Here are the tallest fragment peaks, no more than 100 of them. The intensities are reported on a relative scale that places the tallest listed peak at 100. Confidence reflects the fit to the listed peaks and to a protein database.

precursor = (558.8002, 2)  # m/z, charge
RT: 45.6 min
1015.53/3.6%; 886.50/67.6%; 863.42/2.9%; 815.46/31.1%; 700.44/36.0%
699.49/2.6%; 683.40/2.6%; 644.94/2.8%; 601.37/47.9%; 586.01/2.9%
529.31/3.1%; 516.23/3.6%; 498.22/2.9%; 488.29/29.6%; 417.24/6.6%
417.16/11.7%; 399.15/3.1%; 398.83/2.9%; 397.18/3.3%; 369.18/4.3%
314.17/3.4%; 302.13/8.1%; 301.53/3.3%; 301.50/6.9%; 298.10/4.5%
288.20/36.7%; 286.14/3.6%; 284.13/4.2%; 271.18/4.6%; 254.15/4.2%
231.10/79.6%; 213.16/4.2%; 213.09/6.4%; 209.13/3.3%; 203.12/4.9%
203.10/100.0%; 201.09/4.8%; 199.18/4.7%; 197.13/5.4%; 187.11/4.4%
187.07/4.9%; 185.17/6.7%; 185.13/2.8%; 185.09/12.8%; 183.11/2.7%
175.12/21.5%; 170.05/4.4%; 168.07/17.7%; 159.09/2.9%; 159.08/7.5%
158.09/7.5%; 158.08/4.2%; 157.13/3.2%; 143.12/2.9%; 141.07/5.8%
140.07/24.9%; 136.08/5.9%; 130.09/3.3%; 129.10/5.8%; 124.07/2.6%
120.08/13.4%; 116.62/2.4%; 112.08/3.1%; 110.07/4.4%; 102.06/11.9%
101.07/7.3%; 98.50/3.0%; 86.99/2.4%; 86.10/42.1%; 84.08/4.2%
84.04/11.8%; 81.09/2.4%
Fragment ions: 84.04 is Imm-E-H2O, 86.10 is Imm-L/I, 102.06 is Imm-E, 157.13 is int LA-CO, 158.09 is y1-NH3, 159.08 is int AD-CO, 175.12 is y1, 185.13 is int LA, 185.17 is int VL-CO, 187.07 is int AD, 201.09 is int EA, 203.10 is a2, 213.09 is b2-H2O, 213.16 is int VL, 231.10 is b2, 271.18 is y2-NH3, 284.13 is b3-H2O, 286.14 is int ADV, 288.20 is y2, 302.13 is b3, 314.17 is int LAE, 399.15 is b4-H2O, 417.16 is b4, 417.24 is y3, 488.29 is y4, 498.22 is b5-H2O, 516.23 is b5, 601.37 is y5, 700.44 is y6, 815.46 is y7, 886.50 is y8, 1015.53 is y9
Match: TEADVLAELR (99%)
Modified residues: none
Calculated monoisotopic mass: 1115.5823 Da
Explained intensity: 75%
Bond coverage: 9 of 9

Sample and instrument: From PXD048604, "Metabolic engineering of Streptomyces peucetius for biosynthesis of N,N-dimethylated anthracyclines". The sample analysed here came from Streptomyces peucetius subsp. caesius. Digestion was done with trypsin. The mass spectrometer used was Q Exactive HF, with HCD as the fragmentation method.